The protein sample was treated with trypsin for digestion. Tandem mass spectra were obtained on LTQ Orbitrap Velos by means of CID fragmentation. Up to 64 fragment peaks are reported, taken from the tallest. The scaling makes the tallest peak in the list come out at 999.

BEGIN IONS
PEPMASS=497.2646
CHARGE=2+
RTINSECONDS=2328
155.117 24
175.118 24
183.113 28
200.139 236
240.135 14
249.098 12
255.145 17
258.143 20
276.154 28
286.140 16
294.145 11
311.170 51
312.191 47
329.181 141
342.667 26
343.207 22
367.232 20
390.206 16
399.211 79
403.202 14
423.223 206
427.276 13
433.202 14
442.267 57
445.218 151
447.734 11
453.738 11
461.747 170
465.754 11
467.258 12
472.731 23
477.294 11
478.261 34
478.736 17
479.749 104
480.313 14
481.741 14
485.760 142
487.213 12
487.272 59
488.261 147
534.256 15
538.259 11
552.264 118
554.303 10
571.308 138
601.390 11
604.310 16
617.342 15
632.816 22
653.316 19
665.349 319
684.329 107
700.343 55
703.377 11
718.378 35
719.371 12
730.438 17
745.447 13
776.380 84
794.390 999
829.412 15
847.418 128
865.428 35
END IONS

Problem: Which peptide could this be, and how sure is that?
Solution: AKELEFQ(+0.98)K, 0.99

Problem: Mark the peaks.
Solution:
m/z 183.113: b2-NH3
m/z 200.139: b2
m/z 258.143: y2-H2O
m/z 276.154: y2
m/z 311.170: b3-H2O
m/z 329.181: b3
m/z 423.223: y3
m/z 442.267: b4
m/z 461.747: y7^2
m/z 488.261: precursor-H2O^2
m/z 534.256: y4-H2O
m/z 552.264: y4
m/z 571.308: b5
m/z 665.349: y5
m/z 718.378: b6
m/z 776.380: y6-H2O
m/z 794.390: y6
m/z 829.412: b7-H2O
m/z 847.418: b7

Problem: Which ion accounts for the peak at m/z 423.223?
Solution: m/z 423.223: y3, the last 3 residues (FQK), charge 1+.

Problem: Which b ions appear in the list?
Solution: b2, b3, b4, b5, b6 and b7.

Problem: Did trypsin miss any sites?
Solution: No cut occurred after K2, so the count is 1.